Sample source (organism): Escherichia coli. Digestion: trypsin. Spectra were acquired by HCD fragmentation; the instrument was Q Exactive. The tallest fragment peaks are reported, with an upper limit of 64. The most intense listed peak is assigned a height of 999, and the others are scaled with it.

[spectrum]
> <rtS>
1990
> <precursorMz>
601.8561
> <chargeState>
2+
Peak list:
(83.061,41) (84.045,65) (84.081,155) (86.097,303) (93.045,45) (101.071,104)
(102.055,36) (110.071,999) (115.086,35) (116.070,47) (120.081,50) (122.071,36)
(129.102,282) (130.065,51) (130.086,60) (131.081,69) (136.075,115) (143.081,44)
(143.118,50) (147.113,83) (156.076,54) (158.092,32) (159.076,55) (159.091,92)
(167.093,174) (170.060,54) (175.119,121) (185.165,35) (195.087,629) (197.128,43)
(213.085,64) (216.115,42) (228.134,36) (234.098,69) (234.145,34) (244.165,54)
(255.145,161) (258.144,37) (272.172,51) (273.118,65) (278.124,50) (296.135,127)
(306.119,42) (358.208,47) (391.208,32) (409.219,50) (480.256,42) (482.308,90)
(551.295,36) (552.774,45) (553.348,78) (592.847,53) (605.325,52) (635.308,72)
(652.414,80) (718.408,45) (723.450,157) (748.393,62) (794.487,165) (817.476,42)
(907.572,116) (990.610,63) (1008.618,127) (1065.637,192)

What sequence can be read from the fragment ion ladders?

Since the precursor at m/z 601.8561 has charge 2+, its neutral mass is 1201.698 Da.

y ladder, starting at 19.018 for water plus a proton, read from the C-terminus:
y1 175.119: +156.101 = R
y2 272.172: +97.053 = P
y4 482.308: +210.136 = a gap consistent with L/I + P
y5 553.348: +71.040 = A
y6 652.414: +99.066 = V
y7 723.450: +71.036 = A
y8 794.487: +71.037 = A
y9 907.572: +113.085 = L/I
y10 1008.618: +101.046 = T
y11 1065.637: +57.019 = G
Last y ion to MH+: 137.07 = H

b fragments, read from the N-terminus, starting with one proton (1.007):
b2 195.087: +194.080 = a gap consistent with G + H
b3 296.135: +101.048 = T
b4 409.219: +113.084 = L/I
b5 480.256: +71.037 = A
b6 551.295: +71.039 = A

Combined: HGTLAAVA<210.136>PR. These steps give only the mass of each gap. Mass does not tell L from I, so L stands for either.

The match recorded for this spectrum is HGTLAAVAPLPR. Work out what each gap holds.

- PL: calculated 210.137, observed 210.136
Peptide mass: 1201.693 Da (calculated).

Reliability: 0.99
Annotation: 175.119 -> y1 | 272.172 -> y2 | 482.308 -> y4 | 553.348 -> y5 | 652.414 -> y6 | 723.450 -> y7 | 794.487 -> y8 | 907.572 -> y9 | 1008.618 -> y10 | 1065.637 -> y11 | 195.087 -> b2 | 296.135 -> b3 | 409.219 -> b4 | 480.256 -> b5 | 551.295 -> b6 | 158.092 -> y1-17 | 255.145 -> y2-17 | 990.610 -> y10-18 | 278.124 -> b3-18 | 391.208 -> b4-18 | 167.093 -> a2 | 592.847 -> precursor-18^2 | 115.086 -> int AA-28 | 131.081 -> int GT-28 | 143.081 -> int AA | 159.076 -> int GT | 86.097 -> imm. L/I | 110.071 -> imm. H